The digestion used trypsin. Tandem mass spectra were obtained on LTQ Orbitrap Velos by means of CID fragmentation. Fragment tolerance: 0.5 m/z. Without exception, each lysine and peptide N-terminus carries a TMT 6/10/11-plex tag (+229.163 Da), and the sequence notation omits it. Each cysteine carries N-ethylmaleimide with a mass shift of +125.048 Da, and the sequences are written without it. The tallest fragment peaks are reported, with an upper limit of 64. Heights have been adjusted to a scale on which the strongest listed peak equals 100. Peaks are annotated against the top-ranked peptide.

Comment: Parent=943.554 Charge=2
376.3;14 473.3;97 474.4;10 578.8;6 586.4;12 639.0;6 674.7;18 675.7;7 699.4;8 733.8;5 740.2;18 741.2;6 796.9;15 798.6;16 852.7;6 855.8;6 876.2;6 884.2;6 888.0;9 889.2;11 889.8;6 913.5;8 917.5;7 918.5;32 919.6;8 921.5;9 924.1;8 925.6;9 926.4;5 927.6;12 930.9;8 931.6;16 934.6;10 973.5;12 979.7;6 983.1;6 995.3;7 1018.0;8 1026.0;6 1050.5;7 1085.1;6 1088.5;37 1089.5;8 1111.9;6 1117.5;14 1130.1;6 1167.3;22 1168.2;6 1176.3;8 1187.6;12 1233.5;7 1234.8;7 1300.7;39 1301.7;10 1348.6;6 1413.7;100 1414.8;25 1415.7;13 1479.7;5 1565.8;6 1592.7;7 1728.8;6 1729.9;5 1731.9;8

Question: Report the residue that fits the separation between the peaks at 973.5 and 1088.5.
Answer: With a residue mass of 115.0, aspartate (D) matches the gap of 115.0.

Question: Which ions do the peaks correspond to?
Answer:
376.3: y(1)
473.3: y(2)
474.4: y(2) isotope
578.8: y(8)++
586.4: y(3) or b(3)
699.4: y(4)
798.6: y(5)
913.5: y(6)
934.6: p-H2O++
973.5: b(7)
1088.5: b(8)
1089.5: b(8) isotope
1187.6: b(9)
1300.7: y(10) or b(10)
1413.7: b(11)
1414.8: b(11) isotope

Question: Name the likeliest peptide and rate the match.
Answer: LGWGSGWDVLIPK (prob. 99%)

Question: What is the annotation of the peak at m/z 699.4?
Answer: That peak, m/z 699.4, is y(4): the last 4 residues (LIPK), charge 1+.